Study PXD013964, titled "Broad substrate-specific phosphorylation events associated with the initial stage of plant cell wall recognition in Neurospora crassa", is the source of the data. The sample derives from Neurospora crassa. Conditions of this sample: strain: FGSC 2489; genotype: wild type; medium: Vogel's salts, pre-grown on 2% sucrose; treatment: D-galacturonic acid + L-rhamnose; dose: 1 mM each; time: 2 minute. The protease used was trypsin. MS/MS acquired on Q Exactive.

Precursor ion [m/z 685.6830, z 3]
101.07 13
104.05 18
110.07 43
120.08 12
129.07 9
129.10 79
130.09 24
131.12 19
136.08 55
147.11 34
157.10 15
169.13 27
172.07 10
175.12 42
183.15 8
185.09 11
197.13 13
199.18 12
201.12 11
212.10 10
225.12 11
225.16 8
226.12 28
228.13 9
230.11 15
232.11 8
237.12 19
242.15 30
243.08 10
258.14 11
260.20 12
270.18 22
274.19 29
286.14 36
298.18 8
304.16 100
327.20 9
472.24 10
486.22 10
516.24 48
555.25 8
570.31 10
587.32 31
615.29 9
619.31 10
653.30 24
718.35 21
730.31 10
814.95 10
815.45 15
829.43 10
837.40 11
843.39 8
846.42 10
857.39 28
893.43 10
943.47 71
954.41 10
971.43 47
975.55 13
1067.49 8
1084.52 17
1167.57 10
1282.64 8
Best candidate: GVIIDKDFSHPQMPSEVR
Match confidence: very strong
Modified residues: none
Formula: C90H143N25O28S
Bonds covered: 9 of 17
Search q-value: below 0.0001
Observed mass: 2054.027 Da
Residues whose order the peaks leave open: G1-V2, I4-F8, S9-H10, P14-E16
Annotation:
  101.07 immonium Q
  104.05 immonium M
  110.07 immonium H
  120.08 immonium F
  129.10 a2
  157.10 b2
  175.12 y1
  237.12 y4-NH3++
  270.18 b3
  274.19 y2
  472.24 y8++
  587.32 y5
  718.35 y6
  846.42 y7
  893.43 y15++
  943.47 y8
  1167.57 y10